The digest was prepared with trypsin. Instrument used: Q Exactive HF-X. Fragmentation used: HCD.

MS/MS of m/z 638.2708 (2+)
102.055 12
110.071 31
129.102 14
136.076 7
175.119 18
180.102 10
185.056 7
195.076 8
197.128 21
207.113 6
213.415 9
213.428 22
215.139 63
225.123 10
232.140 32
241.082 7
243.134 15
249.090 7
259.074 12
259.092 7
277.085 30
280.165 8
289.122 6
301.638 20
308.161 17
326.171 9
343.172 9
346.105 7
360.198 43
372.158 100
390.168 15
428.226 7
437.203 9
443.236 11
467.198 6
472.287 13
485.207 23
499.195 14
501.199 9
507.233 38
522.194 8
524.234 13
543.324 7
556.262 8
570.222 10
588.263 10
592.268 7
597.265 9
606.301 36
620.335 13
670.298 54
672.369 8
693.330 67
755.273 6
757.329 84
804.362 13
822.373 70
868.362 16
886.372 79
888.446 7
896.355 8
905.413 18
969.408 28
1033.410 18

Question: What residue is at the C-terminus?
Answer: It is arginine (R).

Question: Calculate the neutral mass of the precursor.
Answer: The neutral mass is 1274.527 Da, from (m/z − 1.00728) × 2.

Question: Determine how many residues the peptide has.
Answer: 10 amino acid residues.

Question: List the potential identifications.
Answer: ELM(ox)ESYM(ox)QGR
Estimated confidence: firm

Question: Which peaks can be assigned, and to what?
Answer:
m/z 372.158: b3-H2O
m/z 757.329: y6
m/z 886.372: y7
m/z 822.373: y7-CH4SO
m/z 693.330: y6-CH4SO
m/z 215.139: a2
m/z 670.298: y5
m/z 360.198: y3
m/z 507.233: y4
m/z 606.301: y5-CH4SO
m/z 232.140: y2
m/z 277.085: int. M(ox)E
m/z 969.408: y8-CH4SO
m/z 1033.410: y8
m/z 175.119: y1
m/z 868.362: y7-H2O
m/z 243.134: b2
m/z 390.168: b3
m/z 102.055: a1
m/z 259.074: int. M(ox)E-H2O
m/z 443.236: y4-CH4SO
m/z 225.123: b2-H2O
m/z 326.171: b3-CH4SO
m/z 343.172: y3-NH3
m/z 501.199: b4-H2O
m/z 249.090: int. M(ox)E-CO
m/z 136.076: imm Y

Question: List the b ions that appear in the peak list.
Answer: b2 and b3.

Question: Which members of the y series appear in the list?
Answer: y1, y2, y3, y4, y5, y6, y7 and y8.

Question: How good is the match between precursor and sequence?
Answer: The theoretical value, m/z 638.2708, yields a relative error of -0.1 ppm.

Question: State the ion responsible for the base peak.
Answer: The signal at m/z 372.158 corresponds to b3-H2O, namely the first 3 residues (ELM), charge 1+ after loss of water.